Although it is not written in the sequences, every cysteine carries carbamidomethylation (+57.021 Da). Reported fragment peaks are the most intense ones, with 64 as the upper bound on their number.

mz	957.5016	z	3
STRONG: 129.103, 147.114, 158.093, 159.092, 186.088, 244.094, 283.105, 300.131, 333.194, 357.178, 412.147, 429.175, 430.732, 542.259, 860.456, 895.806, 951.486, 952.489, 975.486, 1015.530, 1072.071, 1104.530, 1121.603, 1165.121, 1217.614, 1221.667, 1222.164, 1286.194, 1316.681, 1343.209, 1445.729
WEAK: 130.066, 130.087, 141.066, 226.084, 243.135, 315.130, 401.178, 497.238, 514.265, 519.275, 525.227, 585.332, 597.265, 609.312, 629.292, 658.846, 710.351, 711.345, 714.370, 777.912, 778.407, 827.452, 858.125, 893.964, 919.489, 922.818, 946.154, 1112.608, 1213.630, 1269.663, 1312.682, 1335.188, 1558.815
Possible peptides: {"NANELSVLKDEVLEVLEDGRQWWK": "confident"}
Mods: none
Precursor mass error: +7.6 ppm
Fragment matches:
* 147.114 = y1 +K
* 333.194 = y2 +W
* 519.275 = y3 +W
* 860.456 = y6 +GRQ
* 430.732 = y6²⁺
* 975.486 = y7 +D
* 1104.530 = y8 +E
* 1217.614 = y9 +L
* 609.312 = y9²⁺
* 1316.681 = y10 +V
* 658.846 = y10²⁺
* 1445.729 = y11 +E
* 1558.815 = y12 +L
* 893.964 = y14²⁺ +EV
* 951.486 = y15²⁺ +D
* 1015.530 = y16²⁺ +K
* 1072.071 = y17²⁺ +L
* 1121.603 = y18²⁺ +V
* 1165.121 = y19²⁺ +S
* 1221.667 = y20²⁺ +L
* 1286.194 = y21²⁺ +E
* 1343.209 = y22²⁺ +N
* 895.806 = y22³⁺
* 919.489 = y23³⁺ +A
* 186.088 = b2 +NA
* 300.131 = b3 +N
* 429.175 = b4 +E
* 542.259 = b5 +L
* 629.292 = b6 +S
* 1312.682 = b12
* 777.912 = b14²⁺ +LE
* 827.452 = b15²⁺ +V
* 1269.663 = b22²⁺
* 129.103 = y1-H2O
* 130.087 = y1-NH3
* 714.370 = y11-H2O²⁺
* 1112.608 = y18-H2O²⁺
* 283.105 = b3-NH3
* 412.147 = b4-NH3
* 525.227 = b5-NH3
* 710.351 = b7-H2O
* 711.345 = b7-NH3
* 158.093 = a2
* 401.178 = a4
* 514.265 = a5
* 226.084 = internal NE-H2O
* 243.135 = internal EL
* 244.094 = internal NE
* 315.130 = internal ANE
* 357.178 = internal NEL
* 159.092 = imm(W)
* 778.407 = b14²⁺ 13C
* 1222.164 = y20²⁺ 13C

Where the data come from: Sample source (organism): Homo sapiens. enzyme=trypsin. The technique used to fragment the peptides was HCD.